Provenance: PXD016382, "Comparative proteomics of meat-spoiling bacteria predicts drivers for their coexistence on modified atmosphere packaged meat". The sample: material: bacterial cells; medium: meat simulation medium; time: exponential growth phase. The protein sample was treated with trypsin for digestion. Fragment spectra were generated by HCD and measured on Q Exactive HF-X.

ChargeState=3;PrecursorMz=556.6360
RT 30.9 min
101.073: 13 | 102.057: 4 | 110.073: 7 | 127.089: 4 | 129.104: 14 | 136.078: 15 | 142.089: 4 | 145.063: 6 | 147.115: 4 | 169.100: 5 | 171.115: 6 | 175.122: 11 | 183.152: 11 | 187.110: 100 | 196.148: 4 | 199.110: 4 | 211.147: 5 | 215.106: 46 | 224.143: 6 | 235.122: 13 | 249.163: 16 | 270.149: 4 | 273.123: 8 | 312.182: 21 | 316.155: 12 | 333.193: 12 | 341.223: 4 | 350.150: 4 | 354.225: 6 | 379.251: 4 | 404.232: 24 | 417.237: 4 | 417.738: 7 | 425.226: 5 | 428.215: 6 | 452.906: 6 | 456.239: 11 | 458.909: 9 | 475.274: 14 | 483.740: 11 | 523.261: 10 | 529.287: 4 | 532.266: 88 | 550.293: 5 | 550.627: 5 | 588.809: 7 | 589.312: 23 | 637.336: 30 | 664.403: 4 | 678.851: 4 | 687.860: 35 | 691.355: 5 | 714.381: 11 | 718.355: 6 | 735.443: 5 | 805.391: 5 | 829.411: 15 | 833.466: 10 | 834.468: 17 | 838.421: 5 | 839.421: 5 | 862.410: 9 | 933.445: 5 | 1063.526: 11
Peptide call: KHLWVAAGSENAAGTR
Match probability: 0.99
Other contenders: n/a
Modified residues: none; Molecular formula: C72H114N24O22; Error: +19.3 ppm; Share of listed intensity explained: 23%; Cleavages seen: 11 of 15; Neutral mass: 1666.886 Da
Ions assigned: 102.057 is E immonium; 110.073 is H immonium; 175.122 is y1+; 333.193 is y3+; 379.251 is b3+; 404.232 is y4+; 475.274 is y5+; 550.627 is parent-H2O+++; 588.809 is b11-NH3++; 589.312 is y6+; 664.403 is b5+; 687.860 is b14-H2O++; 718.355 is y7+; 735.443 is b6+; 805.391 is y8+; 862.410 is y9+; 933.445 is y10+